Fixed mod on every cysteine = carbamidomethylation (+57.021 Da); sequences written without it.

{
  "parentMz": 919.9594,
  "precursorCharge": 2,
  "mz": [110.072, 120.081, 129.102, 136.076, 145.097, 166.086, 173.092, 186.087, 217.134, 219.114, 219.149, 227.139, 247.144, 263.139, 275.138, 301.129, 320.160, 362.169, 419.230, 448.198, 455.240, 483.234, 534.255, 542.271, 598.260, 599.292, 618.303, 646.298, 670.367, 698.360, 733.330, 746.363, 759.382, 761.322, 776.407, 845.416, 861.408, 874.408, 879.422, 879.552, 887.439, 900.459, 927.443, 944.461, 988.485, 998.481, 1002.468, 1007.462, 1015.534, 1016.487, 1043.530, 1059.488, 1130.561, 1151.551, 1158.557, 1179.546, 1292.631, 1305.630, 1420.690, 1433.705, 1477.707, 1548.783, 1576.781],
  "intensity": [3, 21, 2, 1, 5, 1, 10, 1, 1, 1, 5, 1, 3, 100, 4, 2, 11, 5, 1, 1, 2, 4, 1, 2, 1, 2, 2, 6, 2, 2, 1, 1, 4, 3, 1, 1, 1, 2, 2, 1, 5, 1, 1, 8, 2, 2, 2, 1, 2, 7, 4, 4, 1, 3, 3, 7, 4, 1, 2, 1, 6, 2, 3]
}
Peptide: TAFVDPTFHYLQGVPF
Confidence: 0.99
Theoretical neutral mass: 1837.9039 Da; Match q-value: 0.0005; Precursor neutral mass: 1837.904 Da; Residues the ladder does not order: T1-A2, P6-F8
Fragment assignments:
- 110.072: immonium H
- 120.081: immonium F
- 136.076: immonium Y
- 145.097: a2+
- 166.086: y1+
- 173.092: b2+
- 186.087: internal QG
- 219.114: internal AF
- 219.149: internal FV-CO
- 247.144: internal FV
- 263.139: y2+
- 301.129: internal HY
- 320.160: b3+
- 362.169: internal FVD
- 419.230: b4+
- 448.198: internal FHY
- 483.234: internal PTFH
- 534.255: b5+
- 542.271: internal HYLQ
- 646.298: internal PTFHY
- 759.382: internal PTFHYL
- 861.408: b8-H2O+
- 879.422: b8+
- 988.485: a9+
- 998.481: b9-H2O+
- 1016.487: b9+
- 1151.551: a10+
- 1179.546: b10+
- 1292.631: b11+
- 1420.690: b12+
- 1477.707: b13+
- 1548.783: a14+
- 1576.781: b14+

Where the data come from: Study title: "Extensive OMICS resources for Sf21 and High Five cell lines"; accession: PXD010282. The study covers Spodoptera frugiperda and Trichoplusia ni. The sample: strain: Sf21; material: cells; extract: tryptic peptides, high pH reversed-phase prefractionated; method: MaxQuant Andromeda peak list, HCD FTMS. The proteins had been digested by trypsin. Fragment peaks have been charge-reduced to 1+ wherever their charge could be determined.